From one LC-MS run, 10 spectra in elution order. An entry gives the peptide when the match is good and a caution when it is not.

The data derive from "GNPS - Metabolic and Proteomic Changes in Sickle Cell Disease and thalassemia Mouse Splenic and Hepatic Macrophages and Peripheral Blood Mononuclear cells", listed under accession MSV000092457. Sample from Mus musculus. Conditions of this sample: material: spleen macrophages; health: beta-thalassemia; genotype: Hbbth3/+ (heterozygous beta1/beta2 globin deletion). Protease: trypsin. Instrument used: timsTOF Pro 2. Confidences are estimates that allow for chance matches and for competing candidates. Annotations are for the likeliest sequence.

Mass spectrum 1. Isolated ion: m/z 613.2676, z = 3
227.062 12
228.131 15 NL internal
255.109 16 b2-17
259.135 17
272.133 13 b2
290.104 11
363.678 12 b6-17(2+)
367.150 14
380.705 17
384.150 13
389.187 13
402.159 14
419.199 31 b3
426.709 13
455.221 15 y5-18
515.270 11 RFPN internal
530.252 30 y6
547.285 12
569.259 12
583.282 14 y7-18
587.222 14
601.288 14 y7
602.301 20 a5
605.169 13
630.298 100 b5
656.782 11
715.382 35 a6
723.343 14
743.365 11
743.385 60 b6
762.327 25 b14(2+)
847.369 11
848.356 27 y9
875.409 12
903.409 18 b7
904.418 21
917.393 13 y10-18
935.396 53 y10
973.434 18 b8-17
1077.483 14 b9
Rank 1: DRFPNLC(cam)SSC(cam)AGTGAN(-nh3)K
Reliability: 0.70

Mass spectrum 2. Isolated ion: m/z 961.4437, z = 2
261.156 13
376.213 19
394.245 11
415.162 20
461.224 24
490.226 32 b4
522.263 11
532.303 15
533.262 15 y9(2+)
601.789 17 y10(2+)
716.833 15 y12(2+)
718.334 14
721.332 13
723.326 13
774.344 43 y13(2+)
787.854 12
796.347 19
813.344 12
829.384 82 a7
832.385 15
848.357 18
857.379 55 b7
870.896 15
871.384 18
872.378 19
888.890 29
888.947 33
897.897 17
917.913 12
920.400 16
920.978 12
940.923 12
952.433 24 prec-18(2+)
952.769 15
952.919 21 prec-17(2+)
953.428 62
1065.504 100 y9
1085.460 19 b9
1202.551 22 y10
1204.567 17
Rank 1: FNLDTEHPMTFQENAK
Reliability: 0.60

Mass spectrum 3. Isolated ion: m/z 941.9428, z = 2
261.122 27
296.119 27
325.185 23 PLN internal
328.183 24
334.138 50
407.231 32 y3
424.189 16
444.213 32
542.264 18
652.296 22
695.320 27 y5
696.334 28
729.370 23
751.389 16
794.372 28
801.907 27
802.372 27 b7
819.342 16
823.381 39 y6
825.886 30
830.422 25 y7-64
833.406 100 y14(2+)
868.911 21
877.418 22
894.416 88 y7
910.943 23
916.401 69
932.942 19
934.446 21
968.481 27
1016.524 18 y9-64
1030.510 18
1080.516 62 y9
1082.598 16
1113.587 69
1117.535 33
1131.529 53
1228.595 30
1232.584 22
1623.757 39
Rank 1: ESPLNNFSVAQC(cam)QLM(ox)K picked at isotope +1
Reliability: 0.90

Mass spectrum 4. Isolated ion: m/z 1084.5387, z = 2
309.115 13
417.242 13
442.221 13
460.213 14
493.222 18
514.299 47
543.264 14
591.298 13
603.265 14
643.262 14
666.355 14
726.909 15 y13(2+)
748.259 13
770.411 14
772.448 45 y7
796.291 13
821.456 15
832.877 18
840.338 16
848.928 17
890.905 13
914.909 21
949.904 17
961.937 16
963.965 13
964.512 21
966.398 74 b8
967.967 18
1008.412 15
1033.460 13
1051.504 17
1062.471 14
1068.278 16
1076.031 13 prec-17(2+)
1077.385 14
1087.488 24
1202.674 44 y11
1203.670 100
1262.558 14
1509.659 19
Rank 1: C(cam)Q(-nh3)EEVSHIPAVYPGAFRPK
Reliability: 0.35

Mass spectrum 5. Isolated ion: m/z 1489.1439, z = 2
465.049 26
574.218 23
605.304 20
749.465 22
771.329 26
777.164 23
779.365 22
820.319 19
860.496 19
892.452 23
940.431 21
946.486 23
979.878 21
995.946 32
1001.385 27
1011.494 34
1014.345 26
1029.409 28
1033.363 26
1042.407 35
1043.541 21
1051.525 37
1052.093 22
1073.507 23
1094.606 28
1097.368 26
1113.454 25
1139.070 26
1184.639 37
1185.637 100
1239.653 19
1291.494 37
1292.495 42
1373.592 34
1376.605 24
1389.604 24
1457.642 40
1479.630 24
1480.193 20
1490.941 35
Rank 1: none found

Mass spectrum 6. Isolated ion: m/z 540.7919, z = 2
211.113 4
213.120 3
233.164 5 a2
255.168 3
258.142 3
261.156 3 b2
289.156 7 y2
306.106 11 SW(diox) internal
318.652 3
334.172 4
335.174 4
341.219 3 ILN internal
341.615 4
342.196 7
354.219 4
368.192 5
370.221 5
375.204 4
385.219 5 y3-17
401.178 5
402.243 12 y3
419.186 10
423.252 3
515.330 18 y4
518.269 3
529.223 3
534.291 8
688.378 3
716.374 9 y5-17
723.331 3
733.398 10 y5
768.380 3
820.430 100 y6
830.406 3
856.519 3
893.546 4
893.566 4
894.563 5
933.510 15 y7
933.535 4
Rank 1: FLSW(diox)ILNR
Reliability: 0.90

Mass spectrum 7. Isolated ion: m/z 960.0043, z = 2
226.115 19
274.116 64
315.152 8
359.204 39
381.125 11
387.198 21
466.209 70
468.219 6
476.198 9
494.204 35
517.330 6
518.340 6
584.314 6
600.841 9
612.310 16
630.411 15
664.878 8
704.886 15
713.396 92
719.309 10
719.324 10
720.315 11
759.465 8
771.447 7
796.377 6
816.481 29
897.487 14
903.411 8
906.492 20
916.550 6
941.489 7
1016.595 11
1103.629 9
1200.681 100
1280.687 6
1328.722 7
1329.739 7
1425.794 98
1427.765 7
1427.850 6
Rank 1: unidentified

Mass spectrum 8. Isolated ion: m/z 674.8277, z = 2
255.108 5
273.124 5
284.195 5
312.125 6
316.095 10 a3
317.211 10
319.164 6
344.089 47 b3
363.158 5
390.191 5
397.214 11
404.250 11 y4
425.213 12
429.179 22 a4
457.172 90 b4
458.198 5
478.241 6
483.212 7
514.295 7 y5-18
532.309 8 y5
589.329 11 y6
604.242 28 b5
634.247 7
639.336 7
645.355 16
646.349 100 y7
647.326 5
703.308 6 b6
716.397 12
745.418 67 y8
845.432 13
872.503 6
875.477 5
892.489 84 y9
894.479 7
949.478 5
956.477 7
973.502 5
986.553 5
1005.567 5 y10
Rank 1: C(pyrocam)AEIFVGGQSIGK
Reliability: 0.70

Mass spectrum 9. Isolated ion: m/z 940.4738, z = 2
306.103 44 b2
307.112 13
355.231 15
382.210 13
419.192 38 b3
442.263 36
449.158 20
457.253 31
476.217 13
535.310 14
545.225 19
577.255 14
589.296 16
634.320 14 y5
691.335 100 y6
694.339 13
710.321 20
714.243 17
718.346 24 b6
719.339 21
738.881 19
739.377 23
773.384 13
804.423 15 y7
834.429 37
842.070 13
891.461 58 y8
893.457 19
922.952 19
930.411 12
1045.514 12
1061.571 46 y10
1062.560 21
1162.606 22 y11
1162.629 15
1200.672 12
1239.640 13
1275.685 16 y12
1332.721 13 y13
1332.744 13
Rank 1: SW(diox)IEGLTGLSIGPDFQK
Reliability: 0.85

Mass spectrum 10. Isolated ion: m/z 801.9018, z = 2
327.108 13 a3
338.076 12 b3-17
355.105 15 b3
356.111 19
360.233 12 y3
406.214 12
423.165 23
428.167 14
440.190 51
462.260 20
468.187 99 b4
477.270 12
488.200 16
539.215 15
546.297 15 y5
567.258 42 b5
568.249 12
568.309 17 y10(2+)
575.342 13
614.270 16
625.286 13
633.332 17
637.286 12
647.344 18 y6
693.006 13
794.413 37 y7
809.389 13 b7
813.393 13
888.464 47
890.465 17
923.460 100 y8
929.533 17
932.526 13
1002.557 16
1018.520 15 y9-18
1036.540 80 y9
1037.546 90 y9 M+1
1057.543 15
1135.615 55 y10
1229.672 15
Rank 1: C(cam)N(-nh3)PLVLEFTDAGRK
Reliability: 0.70